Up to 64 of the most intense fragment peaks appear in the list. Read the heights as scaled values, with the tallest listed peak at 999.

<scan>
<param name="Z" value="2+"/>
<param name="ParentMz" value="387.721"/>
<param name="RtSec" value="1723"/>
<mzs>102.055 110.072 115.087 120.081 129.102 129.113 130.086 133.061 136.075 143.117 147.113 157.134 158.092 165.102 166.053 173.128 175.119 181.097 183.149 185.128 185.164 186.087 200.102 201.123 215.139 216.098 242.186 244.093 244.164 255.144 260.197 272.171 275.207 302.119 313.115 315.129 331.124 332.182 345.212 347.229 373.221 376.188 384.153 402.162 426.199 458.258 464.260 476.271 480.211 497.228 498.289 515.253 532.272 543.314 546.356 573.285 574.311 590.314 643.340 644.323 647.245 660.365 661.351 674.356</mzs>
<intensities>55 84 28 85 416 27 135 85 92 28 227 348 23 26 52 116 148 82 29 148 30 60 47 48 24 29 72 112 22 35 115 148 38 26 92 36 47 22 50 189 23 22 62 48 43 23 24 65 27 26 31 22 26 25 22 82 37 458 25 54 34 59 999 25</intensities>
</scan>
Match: IANESLK, probability 99%
Modified residues: none
Elemental formula: C33H59N9O12
Theoretical neutral mass: 773.4283 Da
Bonds covered: 6 of 6
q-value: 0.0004
Peak labels:
661.351 y6
590.314 y5
129.102 y1-H2O
157.134 a2
147.113 y1
347.229 y3
185.128 b2
130.086 y1-NH3
173.128 internal SL-CO
260.197 y2
244.093 internal NE
313.115 internal NES-H2O
573.285 y5-NH3
242.186 y2-H2O
476.271 y4
186.087 internal AN
102.055 immonium E
644.323 y6-NH3
402.162 internal ANES
201.123 internal SL
331.124 internal NES
315.129 internal ANE
216.098 internal NE-CO
643.340 y6-H2O
158.092 internal AN-CO
458.258 y4-H2O

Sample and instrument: The sample comes from Mus musculus. Sample details: genotype: wild type; material: kidney; extract: integral membrane fraction (carbonate-extracted); time: adult. The protease used was trypsin.